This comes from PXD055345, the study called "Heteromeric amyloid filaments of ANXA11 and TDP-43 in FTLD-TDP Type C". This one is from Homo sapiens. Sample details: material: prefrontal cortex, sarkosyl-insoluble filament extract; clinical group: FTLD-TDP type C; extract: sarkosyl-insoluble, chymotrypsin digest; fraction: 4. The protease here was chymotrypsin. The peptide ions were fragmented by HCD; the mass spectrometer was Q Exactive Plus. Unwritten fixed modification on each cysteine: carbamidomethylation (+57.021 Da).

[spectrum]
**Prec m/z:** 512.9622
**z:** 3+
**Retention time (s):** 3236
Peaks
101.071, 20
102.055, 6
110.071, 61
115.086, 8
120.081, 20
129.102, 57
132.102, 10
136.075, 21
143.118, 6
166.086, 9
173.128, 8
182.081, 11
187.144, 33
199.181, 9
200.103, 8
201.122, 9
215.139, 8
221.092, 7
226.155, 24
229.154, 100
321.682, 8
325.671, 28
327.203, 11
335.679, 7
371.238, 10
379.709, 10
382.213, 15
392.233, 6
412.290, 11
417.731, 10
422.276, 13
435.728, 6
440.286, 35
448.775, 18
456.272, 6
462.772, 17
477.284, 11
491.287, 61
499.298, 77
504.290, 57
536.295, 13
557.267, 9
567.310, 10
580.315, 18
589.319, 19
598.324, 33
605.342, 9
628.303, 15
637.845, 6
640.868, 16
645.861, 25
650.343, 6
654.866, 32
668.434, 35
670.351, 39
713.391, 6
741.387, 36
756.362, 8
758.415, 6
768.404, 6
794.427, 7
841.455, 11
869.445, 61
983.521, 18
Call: LSRSPEAQPKTLPL
Confidence: very high, 99%
Mods: none | Elemental formula: C68H117N19O21 | Monoisotopic mass: 1535.8671 Da | Bond coverage: 7 of 13 | Protein: Double-stranded RNA-specific adenosine deaminase (ADAR, P55265) | Location: 822-835 | Protein's organism: Homo sapiens | Precursor neutral mass: 1535.865 Da
Fragment annotation: 101.071 [imm(Q)]; 102.055 [imm(E)]; 132.102 [y1]; 173.128 [a2]; 201.122 [b2]; 229.154 [y2]; 327.203 [internal PKT]; 335.679 [b6++]; 440.286 [internal PKTL]; 589.319 [b11-H2O++]; 598.324 [b11++]; 645.861 [b12-H2O++]; 654.866 [b12++]; 668.434 [y6]; 670.351 [b6]; 713.391 [a7]; 741.387 [b7]; 841.455 [a8]; 869.445 [b8]